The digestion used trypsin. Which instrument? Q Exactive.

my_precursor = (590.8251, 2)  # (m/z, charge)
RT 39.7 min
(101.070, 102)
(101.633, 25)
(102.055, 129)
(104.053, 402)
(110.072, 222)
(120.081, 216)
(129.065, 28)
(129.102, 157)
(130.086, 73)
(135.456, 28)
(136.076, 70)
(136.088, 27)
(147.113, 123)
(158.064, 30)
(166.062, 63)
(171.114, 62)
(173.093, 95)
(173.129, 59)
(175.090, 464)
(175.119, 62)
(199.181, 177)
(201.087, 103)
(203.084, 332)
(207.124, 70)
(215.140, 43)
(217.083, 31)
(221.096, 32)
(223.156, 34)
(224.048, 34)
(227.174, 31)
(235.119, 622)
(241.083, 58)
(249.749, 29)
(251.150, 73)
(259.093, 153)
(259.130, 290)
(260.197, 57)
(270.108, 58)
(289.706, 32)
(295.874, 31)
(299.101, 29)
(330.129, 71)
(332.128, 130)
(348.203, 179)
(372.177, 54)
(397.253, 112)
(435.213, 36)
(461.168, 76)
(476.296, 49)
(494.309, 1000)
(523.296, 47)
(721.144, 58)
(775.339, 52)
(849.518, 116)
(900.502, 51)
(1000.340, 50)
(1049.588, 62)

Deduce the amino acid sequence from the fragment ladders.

For the precursor at m/z 590.8251 in charge state 2+, the neutral mass is 1179.636 Da.

y series from the C-terminal end, starting value H2O + H+ (19.018):
y1 147.113: +128.095 = K
y2 260.197: +113.084 = L/I
y3 397.253: +137.056 = H
y4 494.309: +97.056 = P
y? 849.518: +355.209 = residues left unassigned
y? 1049.588: +200.070 = a gap, perhaps A + E
Remainder from the last y ion to MH+: 131.05 = M

Take a proton (1.007) as the start and read the b series from the N-terminus:
b2 203.084: +202.077 = a gap, perhaps A + M, or D + S, or T + T
b3 332.128: +129.044 = E
b4 461.168: +129.040 = E

Joining the ladders at b 203.084 and y 1049.588: 71.02 = A
Joining the ladders at b 461.168 and y 494.309: 226.17 = possibly L/I + L/I

These steps get as far as MAEE<gap 226.17>PHLK, leaving the gaps open. L = Leu or Ile.

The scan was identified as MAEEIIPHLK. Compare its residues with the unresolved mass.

226.17: II, 226.168 by calculation
The peptide's calculated mass is 1179.632 Da.

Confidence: 0.99
Ions assigned: 102.055 imm. E | 104.053 imm. M | 110.072 imm. H | 129.102 y1-H2O+ | 130.086 y1-NH3+ | 147.113 y1+ | 173.093 int. AE-CO | 175.090 a2+ | 199.181 int. II-CO | 201.087 int. AE | 203.084 b2+ | 207.124 int. PH-CO | 223.156 int. HL-CO | 227.174 int. II | 235.119 int. PH | 241.083 int. EE-H2O | 251.150 int. HL | 259.093 int. EE | 260.197 y2+ | 330.129 int. AEE | 332.128 b3+ | 348.203 int. IPH | 372.177 int. EEI | 397.253 y3+ | 461.168 b4+ | 476.296 y4-H2O+ | 494.309 y4+ | 849.518 y7+ | 1049.588 y9+